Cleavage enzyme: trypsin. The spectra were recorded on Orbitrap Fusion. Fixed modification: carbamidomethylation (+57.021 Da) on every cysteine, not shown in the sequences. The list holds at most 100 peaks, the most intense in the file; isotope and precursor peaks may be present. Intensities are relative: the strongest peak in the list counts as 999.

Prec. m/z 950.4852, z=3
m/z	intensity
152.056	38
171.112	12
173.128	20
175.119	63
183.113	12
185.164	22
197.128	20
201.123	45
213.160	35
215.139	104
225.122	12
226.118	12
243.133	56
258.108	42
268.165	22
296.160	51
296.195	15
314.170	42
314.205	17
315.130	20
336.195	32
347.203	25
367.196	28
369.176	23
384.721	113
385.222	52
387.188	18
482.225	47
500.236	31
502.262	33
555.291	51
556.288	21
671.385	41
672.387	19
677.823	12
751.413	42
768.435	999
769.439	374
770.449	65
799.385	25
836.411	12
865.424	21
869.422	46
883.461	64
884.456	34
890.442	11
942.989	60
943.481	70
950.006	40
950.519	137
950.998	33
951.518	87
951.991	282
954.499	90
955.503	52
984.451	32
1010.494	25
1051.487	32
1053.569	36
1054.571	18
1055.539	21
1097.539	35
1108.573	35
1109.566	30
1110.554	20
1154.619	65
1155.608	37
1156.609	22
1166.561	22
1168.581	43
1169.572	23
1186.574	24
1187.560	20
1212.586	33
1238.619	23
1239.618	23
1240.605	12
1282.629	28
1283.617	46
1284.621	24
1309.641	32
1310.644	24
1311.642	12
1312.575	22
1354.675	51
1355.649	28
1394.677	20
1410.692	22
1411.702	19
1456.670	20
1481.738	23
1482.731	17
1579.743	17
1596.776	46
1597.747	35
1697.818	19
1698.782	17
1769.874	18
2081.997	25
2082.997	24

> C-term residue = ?
Arginine, symbol R.

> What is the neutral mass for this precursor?
Result 2848.434 Da; calc: (m/z − 1.00728) × 3.

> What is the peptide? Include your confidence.
ELAADLDGNRLNGAADVTVADPPQVTAR [confident]

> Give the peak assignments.
y7 768.435
y7 isotope 769.439
y7 2+ 384.721
a2 215.139
y9 954.499
y11 1154.619
y8 883.461
y1 175.119
b2 243.133
y7 2+ isotope 385.222
y9 isotope 955.503
b3-H2O 296.160
b5-H2O 482.225
b16 1596.776
int(VT) 201.123
b11 1168.581
int(AAD) 258.108
y7-NH3 751.413
b3 314.170
y6 671.385
y10 1053.569
y6 2+ 336.195
b5 500.236
b4-H2O 367.196
b12 1282.629
b21 2081.997
y3 347.203
b21 isotope 2082.997
b15 1481.738
b14 1410.692
y22-NH3 2+ 1110.554
int(GAAD) 315.130
int(VT-CO) 173.128
b14 isotope 1411.702
y6 isotope 672.387
int(ADVT) 387.188
y10 isotope 1054.571
b15 isotope 1482.731
b16-NH3 1579.743
b2-H2O 225.122
int(PQ) 226.118
int(VT-H2O) 183.113
int(VA) 171.112
b18-NH3 2+ 890.442

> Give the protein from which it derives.
AsmA family protein (SPO0945, Q5LUV7, Ruegeria pomeroyi), residues 294 to 321.